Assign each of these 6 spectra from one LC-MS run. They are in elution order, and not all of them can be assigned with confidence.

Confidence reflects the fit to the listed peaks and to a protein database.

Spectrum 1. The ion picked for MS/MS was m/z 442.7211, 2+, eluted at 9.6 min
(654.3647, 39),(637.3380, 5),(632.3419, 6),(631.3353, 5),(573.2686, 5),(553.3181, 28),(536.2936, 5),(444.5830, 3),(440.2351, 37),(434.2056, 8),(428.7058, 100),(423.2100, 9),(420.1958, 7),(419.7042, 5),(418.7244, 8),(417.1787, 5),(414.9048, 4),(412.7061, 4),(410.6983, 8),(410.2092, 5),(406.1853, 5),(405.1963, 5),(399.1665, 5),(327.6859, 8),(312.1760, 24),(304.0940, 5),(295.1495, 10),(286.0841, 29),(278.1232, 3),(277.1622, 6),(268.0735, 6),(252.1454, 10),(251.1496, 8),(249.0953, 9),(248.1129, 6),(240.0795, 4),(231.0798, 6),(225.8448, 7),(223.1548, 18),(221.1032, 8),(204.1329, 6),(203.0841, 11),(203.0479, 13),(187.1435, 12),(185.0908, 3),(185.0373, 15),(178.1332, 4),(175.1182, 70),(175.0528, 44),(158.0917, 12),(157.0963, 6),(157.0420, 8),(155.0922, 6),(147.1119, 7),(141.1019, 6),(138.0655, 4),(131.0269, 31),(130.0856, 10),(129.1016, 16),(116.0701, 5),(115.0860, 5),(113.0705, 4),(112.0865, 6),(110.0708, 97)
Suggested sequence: M[+15.9949]T[-18.0106]TLQHR (prob. 0.90)
Bonds covered: 5 of 6; Order not shown by the fragments: M1-T2
Peak identities: [(175.1182, "y1"), (312.1760, "y2"), (440.2351, "y3"), (553.3181, "y4"), (277.1622, "y4^2"), (654.3647, "y5"), (327.6859, "y5^2"), (231.0798, "b2"), (573.2686, "b5"), (158.0917, "y1-NH3"), (295.1495, "y2-NH3"), (423.2100, "y3-NH3"), (536.2936, "y4-NH3"), (637.3380, "y5-NH3"), (203.0841, "a2"), (434.2056, "parent-NH3^2"), (157.0963, "internal-T[-18.0106]T-CO"), (185.0908, "internal-T[-18.0106]T"), (110.0708, "Imm-H"), (112.0865, "Imm-R-NH3")]

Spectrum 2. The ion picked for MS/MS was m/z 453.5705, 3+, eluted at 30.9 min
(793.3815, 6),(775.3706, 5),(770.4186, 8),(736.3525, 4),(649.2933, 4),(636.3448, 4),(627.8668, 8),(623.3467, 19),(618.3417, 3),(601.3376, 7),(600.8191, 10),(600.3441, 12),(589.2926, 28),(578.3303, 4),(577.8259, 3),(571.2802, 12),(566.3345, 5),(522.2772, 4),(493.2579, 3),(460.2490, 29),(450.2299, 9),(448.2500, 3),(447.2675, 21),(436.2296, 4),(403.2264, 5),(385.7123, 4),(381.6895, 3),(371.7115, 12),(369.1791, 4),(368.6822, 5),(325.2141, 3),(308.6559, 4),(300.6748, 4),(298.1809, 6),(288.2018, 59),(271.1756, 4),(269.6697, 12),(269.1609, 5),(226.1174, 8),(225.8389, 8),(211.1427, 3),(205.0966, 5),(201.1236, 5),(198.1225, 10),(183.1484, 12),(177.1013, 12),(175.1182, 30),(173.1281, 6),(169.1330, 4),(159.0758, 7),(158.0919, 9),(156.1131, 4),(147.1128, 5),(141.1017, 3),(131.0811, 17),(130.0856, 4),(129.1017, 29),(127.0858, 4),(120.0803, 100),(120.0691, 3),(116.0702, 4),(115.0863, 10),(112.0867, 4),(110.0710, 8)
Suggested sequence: SAS[-18.0106]KPIGFEGDLR (prob. 0.70)
Peak identities: [(175.1182, "y1"), (288.2018, "y2"), (403.2264, "y3"), (460.2490, "y4"), (589.2926, "y5"), (736.3525, "y6"), (368.6822, "y6^2"), (793.3815, "y7"), (600.8191, "y11^2"), (636.3448, "y12^2"), (159.0758, "b2"), (566.3345, "b6"), (623.3467, "b7"), (770.4186, "b8"), (385.7123, "b8^2"), (450.2299, "b9^2"), (158.0919, "y1-NH3"), (271.1756, "y2-NH3"), (571.2802, "y5-H2O"), (775.3706, "y7-H2O"), (493.2579, "y9-H2O^2"), (131.0811, "a2"), (177.1013, "internal-GF-CO"), (183.1484, "internal-PI-CO"), (198.1225, "internal-S[-18.0106]K"), (205.0966, "internal-GF"), (211.1427, "internal-PI"), (269.1609, "internal-AS[-18.0106]K"), (112.0867, "Imm-R-NH3"), (120.0803, "Imm-F")]

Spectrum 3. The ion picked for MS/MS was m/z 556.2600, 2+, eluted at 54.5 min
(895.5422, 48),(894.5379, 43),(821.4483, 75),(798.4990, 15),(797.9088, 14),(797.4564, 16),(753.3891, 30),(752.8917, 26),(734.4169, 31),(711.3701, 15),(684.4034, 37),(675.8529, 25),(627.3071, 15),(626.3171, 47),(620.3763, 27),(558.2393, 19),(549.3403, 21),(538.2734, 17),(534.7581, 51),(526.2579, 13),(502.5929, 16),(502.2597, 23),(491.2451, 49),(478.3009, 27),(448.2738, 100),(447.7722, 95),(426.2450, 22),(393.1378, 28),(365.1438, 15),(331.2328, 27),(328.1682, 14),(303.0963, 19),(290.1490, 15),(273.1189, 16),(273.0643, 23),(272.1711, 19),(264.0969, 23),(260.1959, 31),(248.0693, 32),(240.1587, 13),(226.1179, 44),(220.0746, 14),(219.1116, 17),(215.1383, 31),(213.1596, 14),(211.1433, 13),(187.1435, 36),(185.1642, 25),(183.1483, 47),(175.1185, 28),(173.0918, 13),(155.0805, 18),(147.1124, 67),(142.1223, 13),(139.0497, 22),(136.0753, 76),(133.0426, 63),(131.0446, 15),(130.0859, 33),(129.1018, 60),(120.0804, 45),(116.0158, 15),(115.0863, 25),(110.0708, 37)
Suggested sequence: [+43.0058]-SC[+57.0215]SNAAFALK (prob. 0.90)
Bonds covered: 9 of 9; Order not shown by the fragments: none
Peak identities: [(147.1124, "y1"), (260.1959, "y2"), (331.2328, "y3"), (478.3009, "y4"), (549.3403, "y5"), (620.3763, "y6"), (734.4169, "y7"), (821.4483, "y8"), (491.2451, "y9^2"), (131.0446, "b1"), (129.1018, "y1-H2O"), (130.0859, "y1-NH3"), (273.0643, "b2-H2O"), (273.1189, "internal-SNA"), (290.1490, "internal-AAF"), (120.0804, "Imm-F"), (133.0426, "Imm-C(cam)")]

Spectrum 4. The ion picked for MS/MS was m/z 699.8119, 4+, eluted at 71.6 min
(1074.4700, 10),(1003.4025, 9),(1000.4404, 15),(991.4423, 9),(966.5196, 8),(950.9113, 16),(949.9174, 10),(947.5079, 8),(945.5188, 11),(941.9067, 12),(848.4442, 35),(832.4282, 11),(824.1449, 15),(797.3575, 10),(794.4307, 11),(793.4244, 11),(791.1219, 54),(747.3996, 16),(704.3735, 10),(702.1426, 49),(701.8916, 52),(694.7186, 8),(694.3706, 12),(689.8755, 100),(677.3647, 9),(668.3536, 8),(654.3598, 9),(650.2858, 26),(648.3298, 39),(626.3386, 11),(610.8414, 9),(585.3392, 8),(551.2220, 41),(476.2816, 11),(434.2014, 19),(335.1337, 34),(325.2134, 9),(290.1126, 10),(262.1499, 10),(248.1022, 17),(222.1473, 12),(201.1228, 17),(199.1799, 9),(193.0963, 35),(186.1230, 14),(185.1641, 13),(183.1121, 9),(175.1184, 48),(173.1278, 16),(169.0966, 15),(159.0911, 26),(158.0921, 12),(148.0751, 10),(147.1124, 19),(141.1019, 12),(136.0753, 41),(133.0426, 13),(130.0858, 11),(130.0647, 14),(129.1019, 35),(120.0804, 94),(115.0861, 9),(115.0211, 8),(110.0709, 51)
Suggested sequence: [+57.0215]-EYFKLC[+57.0215]PENFRDEDVFVC[+57.0215]ESR (prob. 0.20); EYFK[+57.0215]LC[+57.0215]PENFRDEDVFVC[+57.0215]ESR (prob. 0.15)
Positional isomers that this scan does not fully resolve.
Peak identities, assuming the first: [(175.1184, "y1"), (262.1499, "y2"), (551.2220, "y4"), (650.2858, "y5"), (797.3575, "y6"), (949.9174, "y15^2"), (950.9113, "b14^2"), (1000.4404, "b15^2"), (158.0921, "y1-NH3"), (941.9067, "b14-H2O^2"), (991.4423, "b15-H2O^2"), (120.0804, "Imm-F"), (133.0426, "Imm-C(cam)"), (136.0753, "Imm-Y")]

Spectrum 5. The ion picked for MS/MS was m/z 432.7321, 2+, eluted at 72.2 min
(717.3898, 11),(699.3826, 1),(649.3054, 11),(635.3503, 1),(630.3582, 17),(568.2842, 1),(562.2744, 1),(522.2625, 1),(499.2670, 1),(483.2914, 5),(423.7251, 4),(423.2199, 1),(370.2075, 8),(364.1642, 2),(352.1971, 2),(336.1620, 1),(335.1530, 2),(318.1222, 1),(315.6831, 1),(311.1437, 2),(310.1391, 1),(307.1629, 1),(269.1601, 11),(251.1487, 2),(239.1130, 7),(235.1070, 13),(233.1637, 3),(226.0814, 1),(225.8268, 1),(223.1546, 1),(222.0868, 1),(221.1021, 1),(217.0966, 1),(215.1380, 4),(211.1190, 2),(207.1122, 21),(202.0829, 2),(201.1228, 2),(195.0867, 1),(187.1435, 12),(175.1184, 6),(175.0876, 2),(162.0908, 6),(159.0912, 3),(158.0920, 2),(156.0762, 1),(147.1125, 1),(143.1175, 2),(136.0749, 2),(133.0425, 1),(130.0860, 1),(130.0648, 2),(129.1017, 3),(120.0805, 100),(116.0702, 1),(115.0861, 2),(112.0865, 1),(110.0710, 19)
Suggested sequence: FSFITHL (prob. 0.99)
Bonds covered: 5 of 6; Peptide ends: one end was not made by the enzyme; Order not shown by the fragments: H6-L7
Peak identities: [(269.1601, "y2"), (370.2075, "y3"), (483.2914, "y4"), (630.3582, "y5"), (315.6831, "y5^2"), (717.3898, "y6"), (235.1070, "b2"), (251.1487, "y2-H2O"), (352.1971, "y3-H2O"), (699.3826, "y6-H2O"), (217.0966, "b2-H2O"), (364.1642, "b3-H2O"), (207.1122, "a2"), (423.7251, "parent-H2O^2"), (187.1435, "internal-IT-CO"), (211.1190, "internal-TH-CO"), (215.1380, "internal-IT"), (221.1021, "internal-TH-H2O"), (239.1130, "internal-TH"), (499.2670, "internal-FITH"), (110.0710, "Imm-H"), (120.0805, "Imm-F")]

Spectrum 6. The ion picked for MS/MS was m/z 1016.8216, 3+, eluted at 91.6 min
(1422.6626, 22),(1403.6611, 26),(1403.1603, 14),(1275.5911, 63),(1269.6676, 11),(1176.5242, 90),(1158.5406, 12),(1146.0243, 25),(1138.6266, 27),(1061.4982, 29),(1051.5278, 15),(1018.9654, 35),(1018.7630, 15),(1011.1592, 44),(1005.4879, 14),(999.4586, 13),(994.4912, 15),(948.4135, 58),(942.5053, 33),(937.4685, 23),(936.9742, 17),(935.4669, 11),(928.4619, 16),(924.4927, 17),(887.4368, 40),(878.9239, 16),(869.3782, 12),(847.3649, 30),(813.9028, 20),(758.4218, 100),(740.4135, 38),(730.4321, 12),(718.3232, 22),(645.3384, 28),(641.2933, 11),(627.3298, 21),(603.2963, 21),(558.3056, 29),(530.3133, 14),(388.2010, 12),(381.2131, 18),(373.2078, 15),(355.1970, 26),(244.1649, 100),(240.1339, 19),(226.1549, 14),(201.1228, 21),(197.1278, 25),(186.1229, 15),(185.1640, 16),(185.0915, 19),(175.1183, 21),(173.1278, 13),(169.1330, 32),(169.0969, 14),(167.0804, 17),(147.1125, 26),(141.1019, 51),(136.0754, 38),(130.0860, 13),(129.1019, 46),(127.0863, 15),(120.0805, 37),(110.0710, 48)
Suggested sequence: [+57.0215]-KAMGISIPSPVMENNFVDLTEDTEEPK (prob. 0.65); K[+57.0215]AMGISIPSPVMENNFVDLTEDTEEPK (prob. 0.20)
Positional isomers that this scan does not fully resolve.
Peak identities, assuming the first: [(147.1125, "y1"), (244.1649, "y2"), (373.2078, "y3"), (603.2963, "y5"), (718.3232, "y6"), (847.3649, "y7"), (948.4135, "y8"), (1061.4982, "y9"), (1176.5242, "y10"), (1275.5911, "y11"), (1422.6626, "y12"), (1146.0243, "y20^2"), (186.1229, "b1"), (388.2010, "b3"), (558.3056, "b5"), (645.3384, "b6"), (758.4218, "b7"), (942.5053, "b9"), (1138.6266, "b11"), (1269.6676, "b12"), (813.9028, "b15^2"), (887.4368, "b16^2"), (936.9742, "b17^2"), (994.4912, "b18^2"), (1403.1603, "b25^2"), (129.1019, "y1-H2O"), (130.0860, "y1-NH3"), (226.1549, "y2-H2O"), (355.1970, "y3-H2O"), (240.1339, "b2-NH3"), (120.0805, "b2-H2O^2"), (627.3298, "b6-H2O"), (740.4135, "b7-H2O"), (924.4927, "b9-H2O"), (878.9239, "b16-NH3^2"), (928.4619, "b17-NH3^2"), (530.3133, "a5"), (730.4321, "a7"), (167.0804, "internal-PS-H2O"), (169.1330, "internal-PV-CO"), (173.1278, "internal-IS-CO"), (185.0915, "internal-PS"), (197.1278, "internal-PV"), (201.1228, "internal-IS"), (381.2131, "internal-PSPV"), (641.2933, "internal-PSPVME"), (937.4685, "b17^2 iso1"), (1403.6611, "b25^2 iso1")]

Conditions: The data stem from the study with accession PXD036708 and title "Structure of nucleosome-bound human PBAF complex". Sample source (organism): Homo sapiens. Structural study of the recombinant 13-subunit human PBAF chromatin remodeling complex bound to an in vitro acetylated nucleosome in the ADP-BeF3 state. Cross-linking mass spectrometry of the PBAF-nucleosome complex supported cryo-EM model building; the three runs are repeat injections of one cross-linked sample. Experimental condition: strain: Expi293F; material: purified recombinant PBAF complex bound to acetylated nucleosome; treatment: DSS cross-linking with ADP-BeF3. Cleaved with trypsin. Recorded with HCD fragmentation (instrument: Q Exactive).